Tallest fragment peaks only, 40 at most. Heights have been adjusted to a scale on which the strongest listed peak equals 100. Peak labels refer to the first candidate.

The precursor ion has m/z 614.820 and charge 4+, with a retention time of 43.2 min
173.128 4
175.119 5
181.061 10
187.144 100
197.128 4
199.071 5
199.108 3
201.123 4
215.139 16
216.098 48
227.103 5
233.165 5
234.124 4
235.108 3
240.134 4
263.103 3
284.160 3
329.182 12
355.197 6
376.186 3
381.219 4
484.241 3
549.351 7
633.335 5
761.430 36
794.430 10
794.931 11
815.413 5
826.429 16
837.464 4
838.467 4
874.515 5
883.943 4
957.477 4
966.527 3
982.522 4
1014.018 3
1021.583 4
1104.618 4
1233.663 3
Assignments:
- 197.128: y_3++ +FVK
- 549.351: y_4+ +R
- 761.430: y_6+ +PD
- 381.219: y_6++
- 874.515: y_7+ +L
- 1021.583: y_8+ +F
- 826.429: y_13++
- 883.943: y_14++ +D
- 957.477: y_15++ +F
- 1014.018: y_16++ +L
- 215.139: b_2+ +TI
- 1104.618: y_9-CH4SO+
- 1233.663: y_10-CH4SO+
- 794.430: y_13-CH4SO++
- 284.160: b_3-H2O+
- 187.144: a_2+
- 173.128: int(IS-CO)
- 199.108: int(PE-CO)
- 201.123: int(IS)
- 216.098: int(SQ)
- 227.103: int(PE)
- 235.108: int(FD-CO)
- 263.103: int(FD)
- 329.182: int(ISQ)
- 355.197: int(PEK)
- 376.186: int(LFD)
- 484.241: int(PEKE)
- 794.931: y_13-CH4SO++ 13C
Assignment: TISQLFDPEKEM[Oxidation]FLPDRFVK
Confidence: 99%
Molecular formula: C113H174N26O33S
Monoisotopic mass: 2455.2457 Da
From protein: Methionine--tRNA ligase (metG, B6EIY5)
Protein positions: 124-143
Organism: Aliivibrio salmonicida
Residues the ladder does not order: T1-I2, S3-Q4, P8-M12, P15-D16, F18-K20

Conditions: Taxonomy: Aliivibrio salmonicida LFI1238. Experimental condition: strain: LFI1238; medium: minimal medium with 1% beta-chitin as sole carbon source; time: mid-exponential phase. The protease here was trypsin. Instrument: Q Exactive; fragmentation: HCD.